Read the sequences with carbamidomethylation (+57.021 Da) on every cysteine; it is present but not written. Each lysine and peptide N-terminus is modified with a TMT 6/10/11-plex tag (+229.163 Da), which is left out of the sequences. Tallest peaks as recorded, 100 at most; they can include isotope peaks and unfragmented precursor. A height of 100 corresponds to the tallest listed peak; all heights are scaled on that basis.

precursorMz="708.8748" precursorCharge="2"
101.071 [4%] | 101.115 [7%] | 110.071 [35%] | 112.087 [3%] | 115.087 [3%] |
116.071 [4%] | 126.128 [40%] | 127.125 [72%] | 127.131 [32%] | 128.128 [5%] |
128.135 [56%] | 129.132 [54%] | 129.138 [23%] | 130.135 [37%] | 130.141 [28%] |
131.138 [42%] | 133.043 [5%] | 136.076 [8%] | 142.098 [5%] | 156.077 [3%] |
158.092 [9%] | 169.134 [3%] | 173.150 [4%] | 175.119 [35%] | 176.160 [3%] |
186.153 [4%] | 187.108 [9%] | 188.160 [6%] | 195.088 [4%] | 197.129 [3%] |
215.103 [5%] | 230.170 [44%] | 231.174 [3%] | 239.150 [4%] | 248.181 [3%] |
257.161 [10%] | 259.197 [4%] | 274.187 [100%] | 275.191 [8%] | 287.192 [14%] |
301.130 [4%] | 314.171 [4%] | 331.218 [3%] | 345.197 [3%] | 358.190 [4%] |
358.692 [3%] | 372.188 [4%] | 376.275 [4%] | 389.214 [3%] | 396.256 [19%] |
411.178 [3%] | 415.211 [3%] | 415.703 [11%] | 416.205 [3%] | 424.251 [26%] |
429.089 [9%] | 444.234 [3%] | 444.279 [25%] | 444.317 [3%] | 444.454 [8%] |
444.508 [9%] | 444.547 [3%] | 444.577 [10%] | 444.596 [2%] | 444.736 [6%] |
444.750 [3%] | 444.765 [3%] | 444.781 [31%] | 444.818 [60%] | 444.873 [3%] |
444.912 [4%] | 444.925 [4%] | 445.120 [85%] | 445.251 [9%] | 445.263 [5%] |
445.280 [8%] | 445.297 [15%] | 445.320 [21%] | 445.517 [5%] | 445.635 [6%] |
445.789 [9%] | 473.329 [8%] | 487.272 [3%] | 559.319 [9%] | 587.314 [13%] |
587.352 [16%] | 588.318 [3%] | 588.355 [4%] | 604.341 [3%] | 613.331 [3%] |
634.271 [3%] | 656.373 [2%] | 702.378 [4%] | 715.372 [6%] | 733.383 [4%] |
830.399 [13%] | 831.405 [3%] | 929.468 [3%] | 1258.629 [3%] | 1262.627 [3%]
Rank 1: GHYQN[Deamidated]VVDVR
Certainty: 0.99
Modified residues: deamidation on N5
Precursor mass error: -0.7 ppm
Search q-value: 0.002
Protein match: Semenogelin-2 (SEMG2, Q02383)
Location: 218-227
Organism: Homo sapiens
Order taken from the database: none
Fragment matches:
| m/z | ion |
|---|---|
| 274.187 | y2+ |
| 127.125 | reporter |
| 128.135 | reporter |
| 129.132 | reporter |
| 230.170 | tag ion |
| 131.138 | reporter |
| 126.128 | reporter |
| 130.135 | reporter |
| 110.071 | imm(H) |
| 175.119 | y1+ |
| 127.131 | reporter |
| 130.141 | reporter |
| 424.251 | b2+ |
| 129.138 | reporter |
| 396.256 | a2+ |
| 587.352 | y5+ |
| 287.192 | b1+ |
| 587.314 | b3+ |
| 830.399 | b5+ |
| 415.703 | b5++ |
| 257.161 | y2-NH3+ |
| 559.319 | a3+ |
| 158.092 | y1-NH3+ |
| 136.076 | imm(Y) |
| 275.191 | y2+ isotope |
| 715.372 | b4+ |
| 128.128 | reporter |
| 314.171 | int N[Deamidated]VV |
| 372.188 | y3-NH3+ |
| 702.378 | y6+ |
| 259.197 | a1+ |
| 101.071 | imm(Q) |
| 588.355 | y5+ isotope |
| 831.405 | b5+ isotope |
| 416.205 | b5++ isotope |
| 389.214 | y3+ |
| 588.318 | b3+ isotope |
| 231.174 | tag ion isotope |
| 929.468 | b6+ |
| 112.087 | imm(R-NH3) |

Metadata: Sample species: Homo sapiens. Recorded for this sample: material: seminal plasma. Enzymatic digestion was performed using trypsin. Spectra were recorded on LTQ Orbitrap Velos using HCD fragmentation.